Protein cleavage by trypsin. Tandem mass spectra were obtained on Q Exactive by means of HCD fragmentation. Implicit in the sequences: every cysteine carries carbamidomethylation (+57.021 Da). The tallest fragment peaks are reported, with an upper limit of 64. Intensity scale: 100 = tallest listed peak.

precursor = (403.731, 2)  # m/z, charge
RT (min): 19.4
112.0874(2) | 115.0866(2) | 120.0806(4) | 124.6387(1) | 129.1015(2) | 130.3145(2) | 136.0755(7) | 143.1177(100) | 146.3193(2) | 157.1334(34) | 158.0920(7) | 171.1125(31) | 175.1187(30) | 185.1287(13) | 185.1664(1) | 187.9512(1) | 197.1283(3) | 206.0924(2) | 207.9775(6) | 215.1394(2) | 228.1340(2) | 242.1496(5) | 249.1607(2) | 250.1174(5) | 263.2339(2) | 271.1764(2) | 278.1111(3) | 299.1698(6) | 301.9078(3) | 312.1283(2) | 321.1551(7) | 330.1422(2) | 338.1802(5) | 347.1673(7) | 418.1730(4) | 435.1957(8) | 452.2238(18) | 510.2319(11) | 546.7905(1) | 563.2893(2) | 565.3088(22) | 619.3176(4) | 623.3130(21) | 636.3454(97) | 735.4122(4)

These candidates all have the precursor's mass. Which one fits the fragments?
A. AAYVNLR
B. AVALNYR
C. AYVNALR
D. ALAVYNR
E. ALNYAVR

AVALNYR, listed as B.

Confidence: 99%
Fragment matches: y1 +R at 175.1187, y2 +Y at 338.1802, y3 +N at 452.2238, y4 +L at 565.3088, y5 +A at 636.3454, y6 +V at 735.4122, b2 +AV at 171.1125, b3 +A at 242.1496, y1-NH3 at 158.0920, y2-NH3 at 321.1551, y3-NH3 at 435.1957, y5-NH3 at 619.3176, a2 at 143.1177, int. AL-CO at 157.1334, int. AL at 185.1287, int. LN at 228.1340, int. NY-CO at 250.1174, int. NY at 278.1111, int. ALN at 299.1698, R-NH3 immonium at 112.0874, Y immonium at 136.0755